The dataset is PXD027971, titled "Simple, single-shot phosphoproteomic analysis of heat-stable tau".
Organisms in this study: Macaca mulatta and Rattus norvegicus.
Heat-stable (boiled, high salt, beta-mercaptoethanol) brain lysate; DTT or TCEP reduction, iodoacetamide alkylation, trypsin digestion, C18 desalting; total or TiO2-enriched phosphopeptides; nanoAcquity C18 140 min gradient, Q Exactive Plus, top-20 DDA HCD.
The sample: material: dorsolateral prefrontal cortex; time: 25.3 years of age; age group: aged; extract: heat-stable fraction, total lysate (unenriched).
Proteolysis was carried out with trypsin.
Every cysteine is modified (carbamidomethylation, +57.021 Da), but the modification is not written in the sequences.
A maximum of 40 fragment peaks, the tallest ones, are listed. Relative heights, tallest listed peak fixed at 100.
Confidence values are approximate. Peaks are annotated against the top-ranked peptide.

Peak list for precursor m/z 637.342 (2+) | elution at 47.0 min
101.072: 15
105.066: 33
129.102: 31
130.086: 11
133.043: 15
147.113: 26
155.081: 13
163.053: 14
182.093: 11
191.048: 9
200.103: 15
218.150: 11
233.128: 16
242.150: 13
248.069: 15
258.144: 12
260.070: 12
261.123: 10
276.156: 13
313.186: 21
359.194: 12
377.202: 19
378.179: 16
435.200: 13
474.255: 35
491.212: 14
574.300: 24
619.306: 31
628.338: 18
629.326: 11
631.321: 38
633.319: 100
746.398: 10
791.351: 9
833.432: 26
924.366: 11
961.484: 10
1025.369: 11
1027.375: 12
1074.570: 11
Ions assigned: a1 = 101.072; y1-18 = 129.102; y1-17 = 130.086; y1 = 147.113; b2-18 = 182.093; b2 = 200.103; b3 = 313.186; precursor-18(2+) = 628.338; y7 = 633.319; y8 = 746.398; y9 = 833.432; y10 = 961.484; y11 = 1074.570
Potential peptides:
  QALQSIPAGSSSK | 99%
Modified residues: none
Calculated monoisotopic mass: 1272.6674 Da
Cleavages seen: 6 of 12
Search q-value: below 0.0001
Protein: Protein transport protein sec16 (SEC16A, F7DM84)
Position in protein: 60-72
Taxon: Macaca mulatta
Order not fixed by the main ion series: Q1-A2, P7-S12